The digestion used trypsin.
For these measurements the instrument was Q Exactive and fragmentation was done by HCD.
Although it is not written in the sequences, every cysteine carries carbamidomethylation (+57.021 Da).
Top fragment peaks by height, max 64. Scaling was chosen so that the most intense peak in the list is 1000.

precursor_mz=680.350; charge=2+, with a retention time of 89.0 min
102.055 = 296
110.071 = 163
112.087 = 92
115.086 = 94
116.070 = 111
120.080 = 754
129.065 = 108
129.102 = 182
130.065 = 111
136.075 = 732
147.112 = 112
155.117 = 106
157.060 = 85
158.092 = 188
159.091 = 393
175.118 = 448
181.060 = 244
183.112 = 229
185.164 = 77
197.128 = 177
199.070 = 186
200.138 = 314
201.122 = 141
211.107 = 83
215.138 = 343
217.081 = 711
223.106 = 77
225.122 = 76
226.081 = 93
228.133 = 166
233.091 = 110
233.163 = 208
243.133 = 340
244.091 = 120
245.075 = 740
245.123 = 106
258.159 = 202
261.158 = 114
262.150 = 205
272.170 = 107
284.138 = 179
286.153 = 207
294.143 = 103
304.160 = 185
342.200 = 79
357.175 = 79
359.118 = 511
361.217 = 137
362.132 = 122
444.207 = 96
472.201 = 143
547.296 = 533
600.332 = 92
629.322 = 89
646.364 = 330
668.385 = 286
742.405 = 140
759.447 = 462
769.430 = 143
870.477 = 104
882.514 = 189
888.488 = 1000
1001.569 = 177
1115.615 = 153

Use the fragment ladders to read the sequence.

The 2+ precursor at m/z 680.350 corresponds to a neutral mass of 1358.685 Da.

y ions read from the C-terminal end; the starting point is water plus a proton (19.018):
y1 175.118: +156.100 = R
y2 262.150: +87.032 = S
y3 361.217: +99.067 = V
y4 547.296: +186.079 = W
y5 646.364: +99.068 = V
y6 759.447: +113.083 = L/I
y7 888.488: +129.041 = E
y8 1001.569: +113.081 = L/I
y9 1115.615: +114.046 = N
From: last y ion; to: whole peptide (MH+); difference: 244.08 = a gap consistent with D + E, or M(+15.99) + P

The b series goes from the N-terminus, and its starting value is a proton (1.007):
b2 245.075: +244.068 = a gap consistent with D + E
b3 359.118: +114.043 = N
b4 472.201: +113.083 = L/I

The steps fix [gap 244.068]NLELVWVSR, where a mass stands for residues that they leave open. Mass does not tell L from I, so L stands for either.

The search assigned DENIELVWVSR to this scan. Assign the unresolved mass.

244.068: DE, 244.070 by calculation
Peptide mass: 1358.683 Da (calculated).

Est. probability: 0.99
Explained peaks:
102.055	E immonium
112.087	R-NH3 immonium
158.092	y1-NH3
159.091	W immonium
175.118	y1
200.138	int NI-CO
215.138	int IE-CO
217.081	a2
225.122	int IE-H2O
226.081	int EN-H2O
228.133	int NI
243.133	int IE
244.091	int EN
245.075	b2
245.123	y2-NH3
258.159	int VW-CO
262.150	y2
286.153	int VW
342.200	int ELV
357.175	int ENI
359.118	b3
361.217	y3
444.207	a4
472.201	b4
547.296	y4
646.364	y5
759.447	y6
870.477	y7-H2O
888.488	y7
1001.569	y8
1115.615	y9